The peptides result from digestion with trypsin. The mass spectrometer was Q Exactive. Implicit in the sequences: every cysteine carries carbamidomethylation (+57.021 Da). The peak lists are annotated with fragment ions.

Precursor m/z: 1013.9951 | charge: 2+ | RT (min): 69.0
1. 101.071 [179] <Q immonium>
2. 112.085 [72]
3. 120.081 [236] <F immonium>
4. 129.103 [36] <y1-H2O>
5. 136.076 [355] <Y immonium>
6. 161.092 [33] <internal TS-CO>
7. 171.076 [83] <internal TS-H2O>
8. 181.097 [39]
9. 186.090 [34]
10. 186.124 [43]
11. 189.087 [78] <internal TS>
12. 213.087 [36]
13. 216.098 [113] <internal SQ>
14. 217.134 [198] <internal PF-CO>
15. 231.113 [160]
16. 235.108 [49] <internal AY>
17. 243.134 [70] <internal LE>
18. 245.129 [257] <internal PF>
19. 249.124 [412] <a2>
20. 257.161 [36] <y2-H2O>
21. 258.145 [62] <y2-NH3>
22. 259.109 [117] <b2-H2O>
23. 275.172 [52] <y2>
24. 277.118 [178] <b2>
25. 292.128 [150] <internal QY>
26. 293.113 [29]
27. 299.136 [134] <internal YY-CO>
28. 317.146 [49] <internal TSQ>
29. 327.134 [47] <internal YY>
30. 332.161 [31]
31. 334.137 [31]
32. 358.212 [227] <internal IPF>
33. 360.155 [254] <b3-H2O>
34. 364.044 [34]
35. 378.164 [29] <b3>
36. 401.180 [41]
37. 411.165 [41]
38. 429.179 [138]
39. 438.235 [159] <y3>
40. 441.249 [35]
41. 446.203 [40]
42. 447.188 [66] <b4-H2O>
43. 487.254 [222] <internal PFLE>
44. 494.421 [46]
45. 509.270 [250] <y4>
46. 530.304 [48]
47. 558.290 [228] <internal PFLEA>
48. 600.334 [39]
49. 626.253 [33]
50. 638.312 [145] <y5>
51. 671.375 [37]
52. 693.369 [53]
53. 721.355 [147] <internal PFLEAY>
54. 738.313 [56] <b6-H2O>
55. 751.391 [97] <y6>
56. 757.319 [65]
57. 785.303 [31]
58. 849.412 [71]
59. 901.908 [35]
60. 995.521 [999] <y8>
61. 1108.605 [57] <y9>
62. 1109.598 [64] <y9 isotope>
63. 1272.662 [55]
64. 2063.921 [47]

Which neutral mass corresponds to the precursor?
2025.976 Da, obtained as 2 × (m/z − 1.00728).

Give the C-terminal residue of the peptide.
Lysine, symbol K.

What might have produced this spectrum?
EFTSQYYIPFLEAYQK
Certainty: 0.99

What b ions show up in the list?
b2 and b3.

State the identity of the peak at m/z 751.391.
Assignment for m/z 751.391: y6, i.e. the last 6 residues (LEAYQK), charge 1+.

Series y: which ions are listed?
y2, y3, y4, y5, y6, y8 and y9.

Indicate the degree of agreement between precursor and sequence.
The theoretical m/z is 1013.9935, which gives an error of +1.6 ppm.